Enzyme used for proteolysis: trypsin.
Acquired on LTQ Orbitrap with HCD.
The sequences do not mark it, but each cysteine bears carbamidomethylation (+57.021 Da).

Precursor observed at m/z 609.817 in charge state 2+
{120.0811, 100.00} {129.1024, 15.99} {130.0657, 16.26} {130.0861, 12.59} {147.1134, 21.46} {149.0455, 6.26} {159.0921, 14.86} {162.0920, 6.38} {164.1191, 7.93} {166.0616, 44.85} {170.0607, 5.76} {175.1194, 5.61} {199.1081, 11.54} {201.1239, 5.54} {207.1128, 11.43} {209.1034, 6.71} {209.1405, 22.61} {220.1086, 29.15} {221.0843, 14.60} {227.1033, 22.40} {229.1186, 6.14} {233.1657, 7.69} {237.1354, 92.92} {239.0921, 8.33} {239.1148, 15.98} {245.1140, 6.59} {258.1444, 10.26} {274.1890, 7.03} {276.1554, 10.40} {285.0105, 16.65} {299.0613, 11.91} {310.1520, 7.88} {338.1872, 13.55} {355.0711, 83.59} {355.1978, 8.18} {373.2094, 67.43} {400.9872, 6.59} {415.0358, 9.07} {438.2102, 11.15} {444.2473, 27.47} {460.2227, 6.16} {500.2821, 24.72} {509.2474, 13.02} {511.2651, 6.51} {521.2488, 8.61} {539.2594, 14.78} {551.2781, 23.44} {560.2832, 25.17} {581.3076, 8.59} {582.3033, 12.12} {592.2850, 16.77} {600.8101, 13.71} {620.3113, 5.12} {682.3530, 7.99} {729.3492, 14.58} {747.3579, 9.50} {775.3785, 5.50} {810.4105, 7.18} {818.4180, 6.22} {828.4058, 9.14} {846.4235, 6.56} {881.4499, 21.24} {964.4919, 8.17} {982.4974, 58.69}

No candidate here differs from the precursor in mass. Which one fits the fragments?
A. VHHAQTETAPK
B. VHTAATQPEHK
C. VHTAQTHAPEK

Choice C (VHTAQTHAPEK).

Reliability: confident, 99%
Annotated peaks: 129.10: y1-H2O, 130.09: y1-NH3, 147.11: y1, 199.11: int(PE-CO), 209.10: int(HA), 209.14: a2, 227.10: int(PE), 237.14: b2, 239.11: int(HT), 258.14: y2-H2O, 276.16: y2, 310.15: int(HTA), 338.19: b3, 355.20: y3-H2O, 373.21: y3, 438.21: int(HTAQ), 444.25: y4, 551.28: y10-H2O++, 560.28: y10++, 581.31: y5, 600.81: p-H2O++, 620.31: b6-H2O, 682.35: y6, 810.41: y7, 828.41: b8-H2O, 846.42: b8, 881.45: y8, 964.49: y9-H2O, 982.50: y9